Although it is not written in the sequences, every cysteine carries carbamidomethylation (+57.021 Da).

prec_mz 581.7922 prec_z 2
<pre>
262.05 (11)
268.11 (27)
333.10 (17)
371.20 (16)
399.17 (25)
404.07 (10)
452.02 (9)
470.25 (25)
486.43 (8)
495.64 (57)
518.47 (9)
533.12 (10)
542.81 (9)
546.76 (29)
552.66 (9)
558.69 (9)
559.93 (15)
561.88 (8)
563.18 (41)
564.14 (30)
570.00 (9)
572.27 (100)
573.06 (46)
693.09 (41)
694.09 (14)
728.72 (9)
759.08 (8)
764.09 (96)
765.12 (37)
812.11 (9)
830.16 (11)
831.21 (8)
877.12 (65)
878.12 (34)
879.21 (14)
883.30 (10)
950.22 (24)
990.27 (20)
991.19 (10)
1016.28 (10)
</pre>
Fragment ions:
- y2+, 262.05
- b3-H2O+, 268.11
- y3+, 333.10
- a4+, 371.20
- b4+, 399.17
- y4+, 404.07
- b5-H2O+, 452.02
- b5+, 470.25
- y9-H2O++, 486.43
- y9++, 495.64
- y5+, 533.12
- y6+, 693.09
- y6+ isotope, 694.09
- b7+, 759.08
- y7+, 764.09
- y7+ isotope, 765.12
- b8+, 830.16
- y8+, 877.12
- y8+ isotope, 878.12
- b9-H2O+, 883.30
- y9+, 990.27
- y9+ isotope, 991.19
- b10+, 1016.28
Proposed sequence: ATIIACEAADK
Est. probability: 99%
PTMs: only the fixed ones; Calculated mass: 1161.5700 Da; Error: -0.1 ppm; Matched intensity: 60%; Bond coverage: 9 of 10; Protein's organism: Ceratopteris richardii; Neutral mass: 1161.570 Da; Residues the ladder does not order: A1-T2

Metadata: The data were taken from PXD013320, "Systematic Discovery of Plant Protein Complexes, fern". The analysed material came from Ceratopteris richardii. The sample: run type: fraction series; material: frond extract; extract: native extract, size exclusion chromatography. Digest: trypsin. Note that the instrument was Orbitrap Fusion. Low-resolution MS/MS; allow 0.5 m/z on fragment masses.